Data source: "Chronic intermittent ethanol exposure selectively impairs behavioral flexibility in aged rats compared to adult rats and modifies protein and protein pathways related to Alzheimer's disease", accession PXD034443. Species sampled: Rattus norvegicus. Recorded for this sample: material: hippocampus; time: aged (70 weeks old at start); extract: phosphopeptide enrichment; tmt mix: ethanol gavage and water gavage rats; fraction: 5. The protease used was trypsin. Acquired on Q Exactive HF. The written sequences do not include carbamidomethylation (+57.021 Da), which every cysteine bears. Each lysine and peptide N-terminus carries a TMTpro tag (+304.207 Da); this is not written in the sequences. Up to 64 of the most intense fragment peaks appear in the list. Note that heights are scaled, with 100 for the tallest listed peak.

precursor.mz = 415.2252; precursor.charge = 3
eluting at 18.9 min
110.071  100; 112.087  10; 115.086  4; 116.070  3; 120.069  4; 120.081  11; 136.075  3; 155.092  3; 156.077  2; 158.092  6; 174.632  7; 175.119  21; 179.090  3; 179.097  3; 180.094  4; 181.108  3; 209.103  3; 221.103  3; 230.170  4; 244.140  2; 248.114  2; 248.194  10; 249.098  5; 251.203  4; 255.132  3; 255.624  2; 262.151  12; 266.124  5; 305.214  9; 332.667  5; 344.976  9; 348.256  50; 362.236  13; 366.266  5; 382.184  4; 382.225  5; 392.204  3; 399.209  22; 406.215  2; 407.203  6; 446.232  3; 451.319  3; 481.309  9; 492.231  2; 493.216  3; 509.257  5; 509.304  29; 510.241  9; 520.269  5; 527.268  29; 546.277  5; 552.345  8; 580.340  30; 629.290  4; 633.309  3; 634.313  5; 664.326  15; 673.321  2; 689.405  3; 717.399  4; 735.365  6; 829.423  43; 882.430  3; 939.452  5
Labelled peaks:
175.119 y1
262.151 y2
399.209 y3
527.268 y4
664.326 y5
332.667 y5++
735.365 y6
882.430 y7
362.236 b1
509.304 b2
580.340 b3
717.399 b4
158.092 y1-NH3
244.140 y2-H2O
382.184 y3-NH3
509.257 y4-H2O
510.241 y4-NH3
255.132 y4-H2O++
255.624 y4-NH3++
481.309 a2
552.345 a3
689.405 a4
181.108 int. AH-CO
209.103 int. AH
266.124 int. HQ
110.071 imm(H)
112.087 imm(R-NH3)
120.081 imm(F)
305.214 tag ion
Interpretation: GFAHQHSR, confident
Modified residues: only the fixed ones | Chemical formula: C48[13C]7H83N17[15N]2O14 | Monoisotopic mass: 1242.6542 Da | Precursor error: -0.4 ppm | Matched intensity: 63% | Bond coverage: 7 of 7 | Protein: non-specific serine/threonine protein kinase (Stk25, A0A8I5ZQ80) | Location: 27-34 | Protein's organism: Rattus norvegicus | Order taken from the database: none